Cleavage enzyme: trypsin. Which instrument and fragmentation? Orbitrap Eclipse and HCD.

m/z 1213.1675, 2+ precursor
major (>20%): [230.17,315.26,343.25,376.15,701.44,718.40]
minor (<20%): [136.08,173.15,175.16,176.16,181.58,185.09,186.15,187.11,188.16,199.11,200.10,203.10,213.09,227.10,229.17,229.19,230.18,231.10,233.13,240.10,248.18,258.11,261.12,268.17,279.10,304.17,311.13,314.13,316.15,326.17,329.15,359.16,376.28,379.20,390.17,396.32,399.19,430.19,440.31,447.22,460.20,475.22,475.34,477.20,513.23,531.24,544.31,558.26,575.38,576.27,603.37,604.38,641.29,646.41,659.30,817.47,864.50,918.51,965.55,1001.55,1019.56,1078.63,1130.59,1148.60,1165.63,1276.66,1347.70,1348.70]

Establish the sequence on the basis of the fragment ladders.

For the precursor at m/z 1213.1675 in charge state 2+, the neutral mass is 2424.320 Da.

y series | from C-terminus | start H2O + H+ (19.018):
y1 376.28: +357.26 = K(+229.16)
y2 475.34: +99.06 = V
y3 604.38: +129.04 = E
y4 701.44: +97.06 = P
y5 864.50: +163.06 = Y
y6 965.55: +101.05 = T
y7 1078.63: +113.08 = L/I
Spacing between the final y ion and MH+: 1346.70 = a gap of unknown composition

b ladder, starting at 1.007 for a proton, read from the N-terminus:
b1 343.25: +342.24 = L/I with the terminal +229.16
b2 440.31: +97.06 = P
b3 603.37: +163.06 = Y
b4 718.40: +115.03 = D
b5 817.47: +99.07 = V
b6 918.51: +101.04 = T
b7 1019.56: +101.05 = T
b8 1148.60: +129.04 = E
b9 1276.66: +128.06 = Q
b10 1347.70: +71.04 = A

The matched peptide is [TMT6plex]-LPYDVTTEQALTYPEVK[TMT6plex], calculated mass 2424.319 Da. Note that the steps do not separate L from I.

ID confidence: 99%
Annotated peaks:
136.08 → Y immonium
185.09 → int. TT-H2O
199.11 → int. PE-CO
200.10 → int. QA
203.10 → int. TT
213.09 → int. TE-H2O
227.10 → int. PE
230.17 → cleaved tag
231.10 → int. TE
233.13 → int. PY-CO
240.10 → int. EQ-H2O
258.11 → int. EQ
261.12 → int. PY
279.10 → int. YD
311.13 → int. EQA-H2O
315.26 → a1
316.15 → int. DVT
326.17 → int. PEV
329.15 → int. EQA
343.25 → b1
359.16 → int. TEQ
376.15 → int. PYD
376.28 → y1
390.17 → int. YPE
430.19 → int. TEQA
440.31 → b2
460.20 → int. TTEQ
475.22 → int. PYDV
475.34 → y2
575.38 → a3
576.27 → int. PYDVT
603.37 → b3
604.38 → y3
701.44 → y4
718.40 → b4
817.47 → b5
864.50 → y5
918.51 → b6
965.55 → y6
1001.55 → b7-H2O
1019.56 → b7
1078.63 → y7
1130.59 → b8-H2O
1148.60 → b8
1276.66 → b9
1347.70 → b10
1348.70 → b10 iso1